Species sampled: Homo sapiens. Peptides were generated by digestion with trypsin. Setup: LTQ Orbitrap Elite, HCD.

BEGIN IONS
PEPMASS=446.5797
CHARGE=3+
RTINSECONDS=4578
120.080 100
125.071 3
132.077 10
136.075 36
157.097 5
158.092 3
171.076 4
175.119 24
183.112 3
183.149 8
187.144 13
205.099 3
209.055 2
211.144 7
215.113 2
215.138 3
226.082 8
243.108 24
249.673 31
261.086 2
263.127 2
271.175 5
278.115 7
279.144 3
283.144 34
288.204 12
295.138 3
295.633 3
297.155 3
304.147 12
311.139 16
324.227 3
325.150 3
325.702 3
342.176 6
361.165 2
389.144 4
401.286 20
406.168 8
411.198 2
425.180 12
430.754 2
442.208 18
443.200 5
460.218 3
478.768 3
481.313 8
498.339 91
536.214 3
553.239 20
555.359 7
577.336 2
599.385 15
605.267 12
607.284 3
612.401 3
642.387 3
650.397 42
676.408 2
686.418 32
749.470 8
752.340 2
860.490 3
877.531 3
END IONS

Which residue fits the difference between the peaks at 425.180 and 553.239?
The two peaks differ by 128.059; this matches glutamine (Q), residue mass 128.059.

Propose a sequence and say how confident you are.
FYNQVSTPLLR (confidence 99%)

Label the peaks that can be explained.
120.080,imm F
136.075,imm Y
158.092,y1-17
175.119,y1
183.149,int(PL-28)
211.144,int(PL)
215.113,int(NQ-28)
243.108,int(NQ)
249.673,y4^2
271.175,y2-17
278.115,int(YN)
283.144,a2
288.204,y2
311.139,b2
324.227,int(PLL)
342.176,int(NQV)
401.286,y3
406.168,int(YNQ)
425.180,b3
481.313,y4-17
498.339,y4
536.214,b4-17
553.239,b4
599.385,y5
686.418,y6